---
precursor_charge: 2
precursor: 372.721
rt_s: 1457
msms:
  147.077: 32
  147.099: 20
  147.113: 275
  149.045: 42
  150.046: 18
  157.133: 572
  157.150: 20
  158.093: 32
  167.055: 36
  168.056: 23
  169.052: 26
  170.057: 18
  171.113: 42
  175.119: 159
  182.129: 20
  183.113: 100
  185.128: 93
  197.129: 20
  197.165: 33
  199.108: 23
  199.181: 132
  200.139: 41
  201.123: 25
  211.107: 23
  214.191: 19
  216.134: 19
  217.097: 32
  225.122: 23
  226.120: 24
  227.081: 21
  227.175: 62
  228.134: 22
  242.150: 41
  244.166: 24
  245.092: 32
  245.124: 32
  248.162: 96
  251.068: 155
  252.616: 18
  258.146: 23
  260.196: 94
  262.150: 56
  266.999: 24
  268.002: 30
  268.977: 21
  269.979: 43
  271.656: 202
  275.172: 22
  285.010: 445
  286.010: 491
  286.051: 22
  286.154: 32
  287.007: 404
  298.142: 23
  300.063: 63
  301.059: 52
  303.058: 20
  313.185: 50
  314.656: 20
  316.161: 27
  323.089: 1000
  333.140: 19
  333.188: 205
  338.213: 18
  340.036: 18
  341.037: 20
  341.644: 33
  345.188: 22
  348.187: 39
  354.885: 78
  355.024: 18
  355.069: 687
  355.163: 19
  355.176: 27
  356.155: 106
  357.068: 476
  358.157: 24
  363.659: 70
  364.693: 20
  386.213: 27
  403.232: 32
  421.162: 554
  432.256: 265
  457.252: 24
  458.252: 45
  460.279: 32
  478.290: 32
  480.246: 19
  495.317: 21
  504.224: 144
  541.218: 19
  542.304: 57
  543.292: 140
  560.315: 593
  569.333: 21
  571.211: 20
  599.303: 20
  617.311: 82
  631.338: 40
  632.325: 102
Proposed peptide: AIQVASR, 0.90; else LAQGLSR, 0.05
Another sequence also explains some of the peaks.
PTMs: none; Theoretical neutral mass: 743.4290 Da; Bond coverage: 5 of 6; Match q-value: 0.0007; From protein: Pleckstrin (Plek, Q9JHK5); Precursor neutral mass: 743.427 Da
What each peak is for the leading candidate: {"y1": 175.119, "y2": 262.150, "y3": 333.188, "y4": 432.256, "y5": 560.315, "b2": 185.128, "b3": 313.185, "y1-NH3": 158.093, "y2-NH3": 245.124, "y3-NH3": 316.161, "y5-H2O": 542.304, "y5-NH3": 543.292, "y5-H2O^2": 271.656, "a2": 157.133, "VAS internal": 258.146}

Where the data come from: In terms of species, the sample is from Mus musculus. Sample conditions: genotype: wild type; material: platelet releasate; treatment: thrombin 0.5 U/ml; time: 5 min; sex: male. The sample was digested using trypsin. Instrument and fragmentation method: Q Exactive HF, HCD.